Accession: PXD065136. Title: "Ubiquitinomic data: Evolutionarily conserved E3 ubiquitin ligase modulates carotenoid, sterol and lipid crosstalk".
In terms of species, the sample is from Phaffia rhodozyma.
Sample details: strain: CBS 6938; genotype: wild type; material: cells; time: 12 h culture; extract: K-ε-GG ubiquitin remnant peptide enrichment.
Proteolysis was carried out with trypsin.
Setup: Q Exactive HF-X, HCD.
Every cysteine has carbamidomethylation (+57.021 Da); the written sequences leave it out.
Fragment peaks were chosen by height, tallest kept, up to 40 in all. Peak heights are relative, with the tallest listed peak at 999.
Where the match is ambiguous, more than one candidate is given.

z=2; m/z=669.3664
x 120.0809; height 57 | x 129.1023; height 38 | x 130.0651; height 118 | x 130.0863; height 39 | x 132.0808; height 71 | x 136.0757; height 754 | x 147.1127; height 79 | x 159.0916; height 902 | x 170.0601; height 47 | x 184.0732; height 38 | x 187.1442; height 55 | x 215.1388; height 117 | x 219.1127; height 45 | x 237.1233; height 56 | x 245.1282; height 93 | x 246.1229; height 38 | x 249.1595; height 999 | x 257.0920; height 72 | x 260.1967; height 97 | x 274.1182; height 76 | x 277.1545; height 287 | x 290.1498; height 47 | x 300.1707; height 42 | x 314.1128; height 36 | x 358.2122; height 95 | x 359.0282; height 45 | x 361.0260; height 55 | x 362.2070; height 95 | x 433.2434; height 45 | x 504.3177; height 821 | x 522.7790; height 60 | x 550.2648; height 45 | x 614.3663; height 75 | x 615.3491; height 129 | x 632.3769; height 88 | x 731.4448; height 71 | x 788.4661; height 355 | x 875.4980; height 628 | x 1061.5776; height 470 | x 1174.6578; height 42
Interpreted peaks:
  120.0809 F immonium
  129.1023 y1-18
  130.0863 y1-17
  136.0757 Y immonium
  147.1127 y1
  159.0916 W immonium
  245.1282 internal-PF
  246.1229 internal-WS-28
  249.1595 a2
  260.1967 y2
  274.1182 internal-WS
  277.1545 b2
  300.1707 internal-LW
  358.2122 internal-PFL
  504.3177 y4
  522.7790 y9-17^2
  550.2648 b4
  615.3491 y5-17
  632.3769 y5
  731.4448 y6
  788.4661 y7
  875.4980 y8
  1061.5776 y9
  1174.6578 y10
Putative IDs:
#1 YLWSGVQPFLK, very high, 99%
Molecular formula: C67H96N14O15
Error: +0.2 ppm
From protein: Fatty acid synthase subunit alpha (A0A0F7SEZ3)
Location: 124-134
Species: Phaffia rhodozyma
Precursor neutral mass: 1336.718 Da
Stretches of unproven order: P8-F9